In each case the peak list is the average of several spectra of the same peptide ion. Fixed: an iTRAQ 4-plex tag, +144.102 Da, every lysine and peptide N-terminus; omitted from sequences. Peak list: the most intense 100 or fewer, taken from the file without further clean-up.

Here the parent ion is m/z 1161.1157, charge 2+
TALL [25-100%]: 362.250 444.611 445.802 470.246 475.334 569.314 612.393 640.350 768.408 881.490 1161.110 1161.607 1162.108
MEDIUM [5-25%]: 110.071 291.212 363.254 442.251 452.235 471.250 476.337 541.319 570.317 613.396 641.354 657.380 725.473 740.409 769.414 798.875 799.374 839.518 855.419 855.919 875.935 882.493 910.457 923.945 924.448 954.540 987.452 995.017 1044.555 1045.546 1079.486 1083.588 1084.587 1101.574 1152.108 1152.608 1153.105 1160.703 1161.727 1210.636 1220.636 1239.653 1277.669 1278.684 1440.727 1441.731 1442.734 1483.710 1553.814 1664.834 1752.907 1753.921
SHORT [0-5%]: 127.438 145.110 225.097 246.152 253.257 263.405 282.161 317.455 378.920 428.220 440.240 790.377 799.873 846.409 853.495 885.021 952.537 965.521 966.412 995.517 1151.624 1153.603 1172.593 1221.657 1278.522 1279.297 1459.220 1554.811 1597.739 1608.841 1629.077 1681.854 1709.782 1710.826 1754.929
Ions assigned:
1162.108 parent 2+ 13C2
1161.110 parent 2+
1161.607 parent 2+ 13C
470.246 b3
768.408 b6
569.314 b4
362.250 y2
612.393 y4
640.350 b5
881.490 b7
475.334 y3
291.212 y1
839.518 y6
442.251 a3
1440.727 y11
1277.669 y10
541.319 a4
1153.105 parent-H2O 2+ 13C2
1152.608 parent-H2O 2+ 13C
1152.108 parent-H2O 2+
769.414 b6 13C
1752.907 y14
1441.731 y11 13C
110.071 immonium H
570.317 b4 13C
471.250 b3 13C
1083.588 y8
1278.684 y10 13C
1753.921 y14 13C
1044.555 b8
882.493 b7 13C
452.235 b3-H2O
1553.814 y12
954.540 y7
641.354 b5 13C
799.374 b13 2+ 13C
1220.636 y9
923.945 b15 2+
798.875 b13 2+
995.017 y16 2+
725.473 y5
855.419 b14 2+
613.396 y4 13C
1084.587 y8 13C
855.919 b14 2+ 13C
476.337 y3 13C
1442.734 y11 13C2
924.448 b15 2+ 13C
740.409 a6
1664.834 y13-NH3
1045.546 b8 13C
1101.574 b9
363.254 y2 13C
1221.657 y9 13C
1153.603 parent-H2O 2+ 13C3
225.097 int(SH)
995.517 y16 2+ 13C
145.110 tag ion
846.409 b14-H2O 2+
1754.929 y14 13C2
246.152 b1
853.495 a7
1681.854 y13
799.873 b13 2+ 13C2
1554.811 y12 13C
Possible identities:
- TSHVAQIYGHEDNIHLAK (0.99)
Formula: C97[13C]6H161N29[15N]2O30 | Theoretical neutral mass: 2320.2168 Da | Explained intensity: 80% | Bonds covered: 17 of 17

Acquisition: The biological material was derived from Plasmodium falciparum. Fragmentation was done with HCD.